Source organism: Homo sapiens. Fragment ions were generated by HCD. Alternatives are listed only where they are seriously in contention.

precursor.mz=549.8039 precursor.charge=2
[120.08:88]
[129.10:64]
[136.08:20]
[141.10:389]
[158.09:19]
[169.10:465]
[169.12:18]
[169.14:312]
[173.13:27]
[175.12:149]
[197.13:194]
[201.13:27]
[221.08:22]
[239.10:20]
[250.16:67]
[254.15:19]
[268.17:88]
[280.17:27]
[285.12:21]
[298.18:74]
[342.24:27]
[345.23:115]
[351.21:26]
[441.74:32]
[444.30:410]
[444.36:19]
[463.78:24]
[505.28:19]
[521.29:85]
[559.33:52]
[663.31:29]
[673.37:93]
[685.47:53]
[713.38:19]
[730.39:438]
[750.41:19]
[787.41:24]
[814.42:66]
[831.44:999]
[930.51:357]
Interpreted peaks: 141.10 a2, 158.09 y1-NH3, 169.10 b2, 169.14 int PV-CO, 173.13 int VT-CO, 175.12 y1, 197.13 int PV, 201.13 int VT, 250.16 b3-H2O, 268.17 b3, 280.17 y5++, 298.18 int PVT, 345.23 y3, 351.21 b4-H2O, 444.30 y4, 505.28 y10-H2O++, 559.33 y5, 673.37 y6, 730.39 y7, 814.42 y8-NH3, 831.44 y8, 930.51 y9
Proposed peptide: APVTGNDVGIR
Probability correct: 0.99
Chemical formula: C46H79N15O16; Theoretical neutral mass: 1097.5829 Da; Precursor error: +9.4 ppm; Share of listed intensity explained: 88%; Taxon: Homo sapiens; Precursor neutral mass: 1097.593 Da; Order not shown by the fragments: A1-P2, G9-I10